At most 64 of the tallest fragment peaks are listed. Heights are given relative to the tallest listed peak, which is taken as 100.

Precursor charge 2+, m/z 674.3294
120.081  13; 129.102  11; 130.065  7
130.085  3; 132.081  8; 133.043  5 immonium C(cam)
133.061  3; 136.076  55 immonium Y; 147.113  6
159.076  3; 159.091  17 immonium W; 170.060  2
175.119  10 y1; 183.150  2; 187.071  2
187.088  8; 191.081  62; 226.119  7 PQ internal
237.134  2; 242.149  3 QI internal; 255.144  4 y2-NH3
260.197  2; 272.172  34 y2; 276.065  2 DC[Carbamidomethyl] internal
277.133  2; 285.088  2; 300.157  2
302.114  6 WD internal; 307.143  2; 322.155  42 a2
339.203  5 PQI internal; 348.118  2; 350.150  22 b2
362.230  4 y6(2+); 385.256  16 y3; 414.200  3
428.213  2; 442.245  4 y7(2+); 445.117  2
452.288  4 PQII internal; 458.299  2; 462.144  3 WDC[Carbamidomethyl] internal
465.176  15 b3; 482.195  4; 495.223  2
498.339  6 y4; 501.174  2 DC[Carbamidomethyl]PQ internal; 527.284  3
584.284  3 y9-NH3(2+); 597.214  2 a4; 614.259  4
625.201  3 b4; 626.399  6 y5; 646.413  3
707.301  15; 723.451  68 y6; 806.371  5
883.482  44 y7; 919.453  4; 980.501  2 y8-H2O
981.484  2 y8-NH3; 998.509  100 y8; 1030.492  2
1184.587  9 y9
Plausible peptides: {"YWDC[Carbamidomethyl]PQIIPR": "firm, 99%"}
PTMs: carbamidomethylation on C4 | Theoretical neutral mass: 1346.6441 Da | Mass error: +0.1 ppm | Cleavages seen: 9 of 9 | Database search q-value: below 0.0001 | Source protein: N-acetylmuramoyl-L-alanine amidase (pglyrp2, A0A8P4G1N3) | Location: 313-322 | Observed mass: 1346.644 Da

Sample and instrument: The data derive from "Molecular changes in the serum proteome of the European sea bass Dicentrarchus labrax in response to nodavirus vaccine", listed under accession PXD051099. Sample species: Dicentrarchus labrax. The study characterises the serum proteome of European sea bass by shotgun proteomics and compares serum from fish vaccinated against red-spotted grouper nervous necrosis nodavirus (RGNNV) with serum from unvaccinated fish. Sample details: material: blood serum. Cleaved with trypsin. Spectra from Orbitrap Exploris 480.